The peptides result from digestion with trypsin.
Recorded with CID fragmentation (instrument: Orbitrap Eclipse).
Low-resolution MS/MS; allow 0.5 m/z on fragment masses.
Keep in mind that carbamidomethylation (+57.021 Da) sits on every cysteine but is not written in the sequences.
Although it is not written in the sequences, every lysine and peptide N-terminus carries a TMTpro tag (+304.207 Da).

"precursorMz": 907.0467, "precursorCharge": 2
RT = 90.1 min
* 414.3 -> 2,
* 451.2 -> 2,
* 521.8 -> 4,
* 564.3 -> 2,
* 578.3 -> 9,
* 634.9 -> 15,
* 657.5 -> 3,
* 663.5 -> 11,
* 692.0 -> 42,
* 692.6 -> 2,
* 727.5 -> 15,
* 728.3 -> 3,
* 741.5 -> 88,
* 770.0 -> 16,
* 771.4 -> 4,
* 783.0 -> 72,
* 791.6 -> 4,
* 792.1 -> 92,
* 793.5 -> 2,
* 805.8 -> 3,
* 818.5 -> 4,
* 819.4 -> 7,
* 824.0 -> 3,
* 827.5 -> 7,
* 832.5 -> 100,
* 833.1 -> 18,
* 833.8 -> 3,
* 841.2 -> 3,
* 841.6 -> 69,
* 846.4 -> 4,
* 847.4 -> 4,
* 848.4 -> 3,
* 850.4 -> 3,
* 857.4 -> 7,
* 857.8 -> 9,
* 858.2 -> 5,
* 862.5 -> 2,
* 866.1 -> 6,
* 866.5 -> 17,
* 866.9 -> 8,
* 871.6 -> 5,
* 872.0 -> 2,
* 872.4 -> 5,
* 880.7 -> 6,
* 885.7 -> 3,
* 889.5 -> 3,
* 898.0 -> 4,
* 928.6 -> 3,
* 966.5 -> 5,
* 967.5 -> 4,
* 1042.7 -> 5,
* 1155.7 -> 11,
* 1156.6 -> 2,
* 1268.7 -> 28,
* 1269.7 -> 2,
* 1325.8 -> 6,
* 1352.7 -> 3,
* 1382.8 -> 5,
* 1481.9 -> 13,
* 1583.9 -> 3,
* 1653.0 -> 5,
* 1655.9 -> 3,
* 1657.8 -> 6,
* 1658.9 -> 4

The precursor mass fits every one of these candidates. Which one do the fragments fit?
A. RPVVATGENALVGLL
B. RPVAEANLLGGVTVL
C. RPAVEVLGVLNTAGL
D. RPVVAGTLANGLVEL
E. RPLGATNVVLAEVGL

Choose B, RPVAEANLLGGVTVL. Matched ions (b and y): 7 for A, 21 for B, 5 for C, 6 for D and 5 for E.

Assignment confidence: 0.99
Ion assignments: y4-NH3 414.3, b8++ 578.3, b9++ 634.9, b3 657.5, b10++ 663.5, b11++ 692.0, b12++ 741.5, y8 771.4, b13-H2O++ 783.0, b13++ 792.1, b14-H2O++ 832.5, b14++ 841.6, b5 857.4, b6 928.6, b7 1042.7, b8 1155.7, b9 1268.7, b9 13C 1269.7, b10 1325.8, y14 1352.7, b11 1382.8, b12 1481.9